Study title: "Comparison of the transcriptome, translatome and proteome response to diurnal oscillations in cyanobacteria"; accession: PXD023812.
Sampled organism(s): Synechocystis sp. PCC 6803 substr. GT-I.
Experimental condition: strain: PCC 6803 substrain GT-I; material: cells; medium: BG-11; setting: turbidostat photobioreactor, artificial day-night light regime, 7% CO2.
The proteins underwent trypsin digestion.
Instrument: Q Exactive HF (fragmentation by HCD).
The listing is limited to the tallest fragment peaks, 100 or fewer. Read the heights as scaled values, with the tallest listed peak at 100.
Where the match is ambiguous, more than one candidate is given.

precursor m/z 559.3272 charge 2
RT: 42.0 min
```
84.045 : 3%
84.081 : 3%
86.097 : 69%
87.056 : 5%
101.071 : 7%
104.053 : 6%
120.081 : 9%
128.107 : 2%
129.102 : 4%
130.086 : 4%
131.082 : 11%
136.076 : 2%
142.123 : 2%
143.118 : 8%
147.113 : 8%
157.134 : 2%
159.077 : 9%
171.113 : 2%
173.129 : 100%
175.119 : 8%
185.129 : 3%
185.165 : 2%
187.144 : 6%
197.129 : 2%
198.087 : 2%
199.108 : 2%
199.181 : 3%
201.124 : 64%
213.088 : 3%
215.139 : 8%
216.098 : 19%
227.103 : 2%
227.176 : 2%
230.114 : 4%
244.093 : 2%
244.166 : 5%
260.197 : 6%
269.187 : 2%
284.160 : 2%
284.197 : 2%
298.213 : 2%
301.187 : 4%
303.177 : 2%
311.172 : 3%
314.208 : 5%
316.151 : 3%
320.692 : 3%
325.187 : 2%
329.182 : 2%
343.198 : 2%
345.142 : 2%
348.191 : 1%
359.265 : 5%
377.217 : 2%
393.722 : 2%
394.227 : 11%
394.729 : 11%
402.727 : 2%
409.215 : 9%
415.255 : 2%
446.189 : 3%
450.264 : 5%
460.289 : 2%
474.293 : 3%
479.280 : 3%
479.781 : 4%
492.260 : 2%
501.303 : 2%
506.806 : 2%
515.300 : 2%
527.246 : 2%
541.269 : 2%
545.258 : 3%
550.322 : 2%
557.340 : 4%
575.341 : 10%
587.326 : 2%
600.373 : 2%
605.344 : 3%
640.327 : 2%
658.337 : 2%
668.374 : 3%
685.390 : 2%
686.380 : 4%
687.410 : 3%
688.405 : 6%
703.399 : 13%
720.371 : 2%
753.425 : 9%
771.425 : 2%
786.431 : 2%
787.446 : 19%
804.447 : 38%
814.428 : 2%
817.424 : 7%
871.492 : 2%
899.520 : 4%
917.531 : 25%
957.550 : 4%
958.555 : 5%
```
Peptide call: SLLTQTDVLK [very strong]
Mods: none
Precursor mass error: +0.7 ppm
Share of listed intensity explained: 61%
Cleavages seen: 8 of 9
Order not fixed by the main ion series: S1-L2
Annotation: immonium Q-NH3 = 84.05; immonium K-NH3 = 84.08; immonium L/I = 86.10; immonium Q = 101.07; y1-H2O = 129.10; y1-NH3 = 130.09; y1 = 147.11; a2 = 173.13; internal LT-CO = 187.14; internal LT-H2O = 197.13; internal LL-CO = 199.18; b2 = 201.12; internal LT = 215.14; internal LL = 227.18; internal TQ = 230.11; y2 = 260.20; b3 = 314.21; internal TDV = 316.15; y6-H2O++ = 343.20; internal QTD = 345.14; y3 = 359.27; y7-H2O++ = 393.72; y7++ = 402.73; b4 = 415.26; internal TQTD = 446.19; y8-H2O++ = 450.26; y4 = 474.29; y9-H2O++ = 506.81; precursor-H2O++ = 550.32; y5 = 575.34; y6-H2O = 685.39; y6 = 703.40; y7-H2O = 786.43; y7 = 804.45; y8-H2O = 899.52; y8 = 917.53